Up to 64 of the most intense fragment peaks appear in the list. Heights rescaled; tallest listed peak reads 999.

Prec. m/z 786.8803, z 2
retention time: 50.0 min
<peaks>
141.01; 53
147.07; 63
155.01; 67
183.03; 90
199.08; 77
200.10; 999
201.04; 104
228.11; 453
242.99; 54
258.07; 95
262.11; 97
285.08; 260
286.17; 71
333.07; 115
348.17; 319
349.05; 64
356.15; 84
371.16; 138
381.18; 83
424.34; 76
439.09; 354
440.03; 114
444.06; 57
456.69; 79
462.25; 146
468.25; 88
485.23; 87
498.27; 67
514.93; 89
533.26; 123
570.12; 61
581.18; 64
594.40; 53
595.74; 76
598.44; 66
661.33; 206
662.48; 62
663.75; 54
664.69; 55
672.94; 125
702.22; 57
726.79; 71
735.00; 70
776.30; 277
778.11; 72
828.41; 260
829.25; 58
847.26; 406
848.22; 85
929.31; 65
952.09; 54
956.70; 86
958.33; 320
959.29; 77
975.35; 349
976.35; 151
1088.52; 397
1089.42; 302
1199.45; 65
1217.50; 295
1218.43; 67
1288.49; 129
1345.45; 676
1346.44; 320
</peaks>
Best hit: NIGAELQADQAEADK
Chance of being right: 99%
Chemical formula: C64H105N19O27; Theoretical neutral mass: 1571.7427 Da; Error: +2.1 ppm; Share of listed intensity explained: 70%; Backbone bonds with an ion: 13 of 14; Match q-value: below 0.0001; Residues whose order the peaks leave open: N1-I2
Fragment assignments: 147.07: y1 | 200.10: a2 | 228.11: b2 | 262.11: y2 | 285.08: b3 | 333.07: y3 | 356.15: b4 | 424.34: y8^2+ | 444.06: y4-H2O | 462.25: y4 | 468.25: b5-NH3 | 485.23: b5 | 533.26: y5 | 570.12: a6 | 581.18: b6-NH3 | 598.44: b6 | 661.33: y6 | 662.48: y6 M+1 | 776.30: y7 | 847.26: y8 | 848.22: y8 M+1 | 958.33: y9-NH3 | 959.29: y9-NH3 M+1 | 975.35: y9 | 976.35: y9 M+1 | 1088.52: y10 | 1089.42: y10 M+1 | 1199.45: y11-H2O | 1217.50: y11 | 1218.43: y11 M+1 | 1288.49: y12 | 1345.45: y13 | 1346.44: y13 M+1

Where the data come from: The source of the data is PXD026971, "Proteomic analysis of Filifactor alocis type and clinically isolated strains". The sample derives from Filifactor alocis. Recorded for this sample: material: cells; medium: fastidious anaerobe agar; time: 3 days; extract: tryptic digest (PreOmics iST). The sample was digested using trypsin. Tandem mass spectra were obtained on Orbitrap Fusion by means of HCD fragmentation. Fragment masses are of low resolution, good to about 0.5 m/z.